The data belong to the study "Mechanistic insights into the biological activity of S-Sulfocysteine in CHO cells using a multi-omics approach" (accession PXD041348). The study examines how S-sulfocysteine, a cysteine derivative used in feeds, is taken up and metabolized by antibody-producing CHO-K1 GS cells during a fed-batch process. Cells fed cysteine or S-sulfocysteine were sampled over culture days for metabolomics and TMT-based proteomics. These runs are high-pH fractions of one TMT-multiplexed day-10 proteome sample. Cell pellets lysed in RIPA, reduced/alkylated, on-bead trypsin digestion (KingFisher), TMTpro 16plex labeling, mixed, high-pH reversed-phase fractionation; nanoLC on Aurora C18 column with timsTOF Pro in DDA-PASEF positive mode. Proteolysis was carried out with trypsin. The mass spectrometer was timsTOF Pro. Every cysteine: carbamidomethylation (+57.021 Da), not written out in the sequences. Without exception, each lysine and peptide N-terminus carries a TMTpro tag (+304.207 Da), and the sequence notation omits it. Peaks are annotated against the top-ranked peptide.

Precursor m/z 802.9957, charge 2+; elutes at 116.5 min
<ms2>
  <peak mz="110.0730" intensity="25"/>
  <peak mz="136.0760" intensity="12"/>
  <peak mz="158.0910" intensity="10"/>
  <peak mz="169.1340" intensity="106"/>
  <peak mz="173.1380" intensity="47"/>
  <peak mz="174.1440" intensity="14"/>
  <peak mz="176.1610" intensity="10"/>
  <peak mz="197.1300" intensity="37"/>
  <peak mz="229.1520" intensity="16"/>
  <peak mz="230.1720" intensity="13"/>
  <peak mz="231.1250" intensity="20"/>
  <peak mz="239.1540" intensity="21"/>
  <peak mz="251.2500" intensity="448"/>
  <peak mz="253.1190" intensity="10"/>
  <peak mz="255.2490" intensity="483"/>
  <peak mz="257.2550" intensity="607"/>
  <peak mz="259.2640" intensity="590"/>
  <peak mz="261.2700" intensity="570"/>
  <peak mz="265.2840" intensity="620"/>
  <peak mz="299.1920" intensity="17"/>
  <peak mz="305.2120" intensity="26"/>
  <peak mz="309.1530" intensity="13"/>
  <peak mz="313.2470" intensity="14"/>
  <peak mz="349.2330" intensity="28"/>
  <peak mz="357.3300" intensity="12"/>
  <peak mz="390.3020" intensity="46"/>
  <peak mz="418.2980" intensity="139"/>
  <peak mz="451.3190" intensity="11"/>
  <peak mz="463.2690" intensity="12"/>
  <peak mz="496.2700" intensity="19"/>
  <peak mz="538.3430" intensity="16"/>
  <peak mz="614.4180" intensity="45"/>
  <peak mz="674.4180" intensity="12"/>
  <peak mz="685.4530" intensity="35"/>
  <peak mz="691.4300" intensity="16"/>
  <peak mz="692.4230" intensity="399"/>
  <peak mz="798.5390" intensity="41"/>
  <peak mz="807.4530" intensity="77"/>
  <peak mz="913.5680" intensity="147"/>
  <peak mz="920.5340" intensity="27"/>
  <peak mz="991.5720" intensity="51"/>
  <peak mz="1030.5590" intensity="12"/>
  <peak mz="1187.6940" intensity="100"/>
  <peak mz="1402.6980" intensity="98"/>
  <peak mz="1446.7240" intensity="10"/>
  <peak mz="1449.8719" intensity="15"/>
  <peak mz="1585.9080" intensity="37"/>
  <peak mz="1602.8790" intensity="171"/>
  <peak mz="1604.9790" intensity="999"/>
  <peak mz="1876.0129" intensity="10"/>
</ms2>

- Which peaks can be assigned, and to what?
  451.3190 -> y1 +K | 692.4230 -> y4 +PGS | 807.4530 -> y5 +D | 920.5340 -> y6 +L | 991.5720 -> y7 +A | 1187.6940 -> y9 +PV | 418.2980 -> b1 +L | 614.4180 -> b3 +PV | 685.4530 -> b4 +A | 798.5390 -> b5 +L | 913.5680 -> b6 +D | 674.4180 -> y4-H2O | 390.3020 -> a1 | 1604.9790 -> prec | 305.2120 -> tag ion

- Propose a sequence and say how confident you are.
  1. LPVALDPGSK | very strong, 99%

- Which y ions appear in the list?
  y1, y4, y5, y6, y7 and y9.

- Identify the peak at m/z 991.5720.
  Ion y7 is the peak at m/z 991.5720: the last 7 residues (ALDPGSK), charge 1+.

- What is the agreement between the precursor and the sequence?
  The m/z calculates to 802.9970, so the error is -1.6 ppm.